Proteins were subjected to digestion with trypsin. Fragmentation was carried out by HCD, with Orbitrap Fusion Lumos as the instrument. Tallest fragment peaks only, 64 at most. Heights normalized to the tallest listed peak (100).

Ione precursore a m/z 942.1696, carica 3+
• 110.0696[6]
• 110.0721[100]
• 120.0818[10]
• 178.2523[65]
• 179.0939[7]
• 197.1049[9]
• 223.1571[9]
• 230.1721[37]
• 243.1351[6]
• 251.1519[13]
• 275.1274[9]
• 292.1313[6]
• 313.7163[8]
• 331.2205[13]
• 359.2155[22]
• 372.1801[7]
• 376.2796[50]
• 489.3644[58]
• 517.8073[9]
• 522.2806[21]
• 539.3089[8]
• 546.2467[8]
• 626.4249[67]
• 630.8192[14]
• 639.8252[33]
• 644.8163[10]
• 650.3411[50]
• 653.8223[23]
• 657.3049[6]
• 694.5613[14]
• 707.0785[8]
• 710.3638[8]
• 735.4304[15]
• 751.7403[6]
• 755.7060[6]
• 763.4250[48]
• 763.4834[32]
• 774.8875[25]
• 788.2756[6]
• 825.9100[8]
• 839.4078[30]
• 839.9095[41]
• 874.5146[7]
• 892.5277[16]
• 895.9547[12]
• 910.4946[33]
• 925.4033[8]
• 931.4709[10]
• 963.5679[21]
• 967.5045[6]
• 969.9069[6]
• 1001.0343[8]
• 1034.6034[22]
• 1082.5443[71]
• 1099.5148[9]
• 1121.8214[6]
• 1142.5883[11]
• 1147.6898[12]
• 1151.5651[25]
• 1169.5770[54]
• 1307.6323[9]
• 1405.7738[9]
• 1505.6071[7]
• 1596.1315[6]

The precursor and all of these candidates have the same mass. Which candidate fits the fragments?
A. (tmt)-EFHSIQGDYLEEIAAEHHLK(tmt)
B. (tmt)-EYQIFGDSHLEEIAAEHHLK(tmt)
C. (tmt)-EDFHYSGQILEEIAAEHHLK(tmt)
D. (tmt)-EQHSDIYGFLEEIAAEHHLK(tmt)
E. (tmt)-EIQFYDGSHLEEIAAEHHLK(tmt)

Best fit: B
Match counts for b and y ions: 18 for A, 24 for B, 18 for C, 18 for D and 21 for E.

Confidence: 0.99
Fragment ions: immonium H = 110.0721 | immonium F = 120.0818 | internal HL-CO = 223.1571 | intact tag = 230.1721 | internal LE = 243.1351 | internal HL = 251.1519 | internal HH = 275.1274 | internal YQ = 292.1313 | y3^2 = 313.7163 | a1 = 331.2205 | b1 = 359.2155 | internal LEE = 372.1801 | y1 = 376.2796 | y2 = 489.3644 | y7^2 = 517.8073 | b2 = 522.2806 | y3 = 626.4249 | b9-H2O^2 = 644.8163 | b3 = 650.3411 | b9^2 = 653.8223 | b10^2 = 710.3638 | a4 = 735.4304 | b4 = 763.4250 | y4 = 763.4834 | b11^2 = 774.8875 | b12^2 = 839.4078 | b12^2+i = 839.9095 | y5-H2O = 874.5146 | y5 = 892.5277 | b13^2 = 895.9547 | b5 = 910.4946 | b14^2 = 931.4709 | y6 = 963.5679 | y7 = 1034.6034 | b7 = 1082.5443 | y8 = 1147.6898 | b8-H2O = 1151.5651 | b8 = 1169.5770 | y10 = 1405.7738